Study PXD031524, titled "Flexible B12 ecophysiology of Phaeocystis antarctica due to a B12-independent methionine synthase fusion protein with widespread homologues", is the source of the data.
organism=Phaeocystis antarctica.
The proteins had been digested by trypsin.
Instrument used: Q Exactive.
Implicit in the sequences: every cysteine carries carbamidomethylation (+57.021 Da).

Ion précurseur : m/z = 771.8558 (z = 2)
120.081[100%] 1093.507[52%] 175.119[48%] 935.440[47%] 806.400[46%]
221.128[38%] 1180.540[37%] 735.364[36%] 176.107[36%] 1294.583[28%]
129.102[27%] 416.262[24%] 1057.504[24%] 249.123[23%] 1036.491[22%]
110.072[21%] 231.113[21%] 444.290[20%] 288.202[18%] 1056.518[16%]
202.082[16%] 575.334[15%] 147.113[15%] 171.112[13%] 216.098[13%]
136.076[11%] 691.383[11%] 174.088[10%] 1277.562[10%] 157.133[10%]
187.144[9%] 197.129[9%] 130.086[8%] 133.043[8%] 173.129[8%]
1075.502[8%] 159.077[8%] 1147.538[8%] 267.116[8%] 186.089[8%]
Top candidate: FTNSGTEACMGVLR, probability 99%
Mods: only the fixed ones | Molecular formula: C63H103N19O22S2 | Precursor error: +0.3 ppm | Matched intensity: 70% | Bond coverage: 11 of 13 | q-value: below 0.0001 | Source protein: glutamate-1-semialdehyde 2,1-aminomutase (PANT1444_LOCUS16460, A0A7S0F5C6) | Protein's organism: Phaeocystis antarctica | Observed mass: 1541.697 Da | Order taken from the database: F1-T2, G11-V12
Matched peaks:
120.081[100%](imm. F) 1093.507[52%](y10) 175.119[48%](y1) 935.440[47%](y8) 806.400[46%](y7)
221.128[38%](a2) 1180.540[37%](y11) 735.364[36%](y6) 176.107[36%](unknown) 1294.583[28%](y12)
129.102[27%](unknown) 416.262[24%](unknown) 1057.504[24%](unknown) 249.123[23%](b2) 1036.491[22%](y9)
110.072[21%](unknown) 231.113[21%](b2-H2O) 444.290[20%](y4) 288.202[18%](y2) 1056.518[16%](unknown)
202.082[16%](internal-NS) 575.334[15%](y5) 147.113[15%](unknown) 171.112[13%](unknown) 216.098[13%](internal-TN)
136.076[11%](unknown) 691.383[11%](unknown) 174.088[10%](internal-NS-CO) 1277.562[10%](y12-NH3) 157.133[10%](unknown)
187.144[9%](unknown) 197.129[9%](unknown) 130.086[8%](unknown) 133.043[8%](imm. C(cam)) 173.129[8%](unknown)
1075.502[8%](y10-H2O) 159.077[8%](internal-GT) 1147.538[8%](unknown) 267.116[8%](unknown) 186.089[8%](unknown)